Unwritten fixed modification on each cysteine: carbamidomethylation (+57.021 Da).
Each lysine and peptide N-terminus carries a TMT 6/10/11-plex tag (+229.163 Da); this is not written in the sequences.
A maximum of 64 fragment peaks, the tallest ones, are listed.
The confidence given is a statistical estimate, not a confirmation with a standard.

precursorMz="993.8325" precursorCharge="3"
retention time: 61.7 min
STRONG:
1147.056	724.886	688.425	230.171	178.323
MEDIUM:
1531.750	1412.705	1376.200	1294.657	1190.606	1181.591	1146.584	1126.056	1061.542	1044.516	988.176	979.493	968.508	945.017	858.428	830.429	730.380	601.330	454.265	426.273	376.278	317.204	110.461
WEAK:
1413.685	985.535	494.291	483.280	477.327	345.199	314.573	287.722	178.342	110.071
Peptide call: SHFEQWGTLTDCVVMRDPNTK
Match confidence: firm
Alternatives: n/a
Modified residues: only the fixed ones
Calculated mass: 2978.4784 Da
Share of listed intensity explained: 51%
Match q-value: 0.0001
Assigned peaks: 110.071 imm. H, 230.171 intact tag, 317.204 b1, 376.278 y1, 426.273 a2, 454.265 b2, 477.327 y2, 601.330 b3, 688.425 y4, 724.886 y10++, 730.380 b4, 858.428 b5, 968.508 y15++, 1044.516 b6, 1061.542 y16++, 1181.591 y18-NH3++, 1531.750 b11

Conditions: The material is from Homo sapiens. Recorded for this sample: material: cultured cells. Digest: trypsin. Instrument: Orbitrap Fusion Lumos (fragmentation by HCD).